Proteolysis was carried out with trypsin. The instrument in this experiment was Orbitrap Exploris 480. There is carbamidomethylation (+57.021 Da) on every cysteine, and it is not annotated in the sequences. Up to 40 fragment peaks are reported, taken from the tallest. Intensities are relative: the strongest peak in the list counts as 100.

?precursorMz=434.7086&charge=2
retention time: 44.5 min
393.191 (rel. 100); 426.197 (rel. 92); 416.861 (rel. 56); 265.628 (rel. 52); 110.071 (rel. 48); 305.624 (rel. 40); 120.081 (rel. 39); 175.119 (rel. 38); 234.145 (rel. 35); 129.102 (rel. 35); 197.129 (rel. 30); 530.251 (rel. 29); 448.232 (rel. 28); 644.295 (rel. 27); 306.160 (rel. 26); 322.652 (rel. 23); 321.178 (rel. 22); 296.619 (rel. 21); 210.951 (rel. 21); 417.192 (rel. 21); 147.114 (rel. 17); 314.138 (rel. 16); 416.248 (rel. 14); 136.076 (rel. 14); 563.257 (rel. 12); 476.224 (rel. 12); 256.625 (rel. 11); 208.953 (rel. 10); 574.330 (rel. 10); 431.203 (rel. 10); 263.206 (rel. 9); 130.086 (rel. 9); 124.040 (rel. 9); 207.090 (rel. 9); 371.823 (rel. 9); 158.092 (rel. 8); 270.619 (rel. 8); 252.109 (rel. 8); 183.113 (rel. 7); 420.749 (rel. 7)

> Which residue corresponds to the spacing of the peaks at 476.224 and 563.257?
Observed 87.033, residue mass 87.032, matched to serine (S).

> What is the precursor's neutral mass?
M = (m/z − 1.00728) × 2 = 867.403 Da.

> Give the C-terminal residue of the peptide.
R (arginine).

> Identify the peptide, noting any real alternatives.
[Gln->pyro-Glu]-QLNHSMR
Posterior probability: 99%
Other possibilities: -

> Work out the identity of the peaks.
110.07	Imm-H
158.09	y1-NH3
175.12	y1
197.13	a2
252.11	int(NH)
256.63	y4-H2O^2
265.63	y4^2
306.16	y2
314.14	y5-NH3^2
322.65	y5^2
393.19	y3
426.20	precursor-NH3^2
448.23	a4
476.22	b4
530.25	y4
563.26	b5
644.30	y5

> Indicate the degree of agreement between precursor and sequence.
theoretical_mz=434.7083; error=+0.6 ppm.

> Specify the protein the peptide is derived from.
Small ribosomal subunit protein uS2m (MRP4, P32902), residues 150 to 156.